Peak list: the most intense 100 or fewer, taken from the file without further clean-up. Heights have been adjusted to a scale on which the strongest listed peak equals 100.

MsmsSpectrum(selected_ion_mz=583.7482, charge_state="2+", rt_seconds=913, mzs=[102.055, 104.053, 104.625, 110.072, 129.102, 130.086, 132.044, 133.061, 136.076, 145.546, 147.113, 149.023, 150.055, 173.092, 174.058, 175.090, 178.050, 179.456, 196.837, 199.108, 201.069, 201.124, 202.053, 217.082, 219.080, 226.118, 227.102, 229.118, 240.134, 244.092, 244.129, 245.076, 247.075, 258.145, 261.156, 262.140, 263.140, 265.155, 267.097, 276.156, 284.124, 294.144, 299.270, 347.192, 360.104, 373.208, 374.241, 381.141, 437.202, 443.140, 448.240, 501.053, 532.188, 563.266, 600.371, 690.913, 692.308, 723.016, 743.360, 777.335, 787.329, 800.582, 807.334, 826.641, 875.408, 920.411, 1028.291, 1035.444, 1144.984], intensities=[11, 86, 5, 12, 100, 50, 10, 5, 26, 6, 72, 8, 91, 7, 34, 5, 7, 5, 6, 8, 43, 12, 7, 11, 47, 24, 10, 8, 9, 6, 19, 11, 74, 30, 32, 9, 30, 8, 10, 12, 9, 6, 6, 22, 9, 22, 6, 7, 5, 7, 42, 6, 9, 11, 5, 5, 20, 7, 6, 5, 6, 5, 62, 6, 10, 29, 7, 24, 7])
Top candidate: MDIDEDTAEK (99%)
Modified residues: none
Calculated mass: 1165.4809 Da
Error: +0.8 ppm
Intensity explained: 56%
Organism: Mus musculus
Neutral mass: 1165.482 Da
Peak assignments: 102.06: E immonium, 104.05: M immonium, 129.10: y1-H2O+, 130.09: y1-NH3+, 147.11: y1+, 173.09: internal TA, 201.12: internal DI-CO, 217.08: internal DT, 219.08: a2+, 229.12: internal DI, 245.08: internal DE, 247.08: b2+, 258.15: y2-H2O+, 276.16: y2+, 347.19: y3+, 360.10: internal DED, 448.24: y4+, 563.27: y5+, 692.31: y6+, 807.33: y7+, 920.41: y8+, 1035.44: y9+

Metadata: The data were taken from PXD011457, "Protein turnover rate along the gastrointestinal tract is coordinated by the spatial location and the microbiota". The sample material stems from Mus musculus. Experimental condition: fraction: SAX fraction pH 3. Proteolysis: trypsin. The fragmentation method was HCD.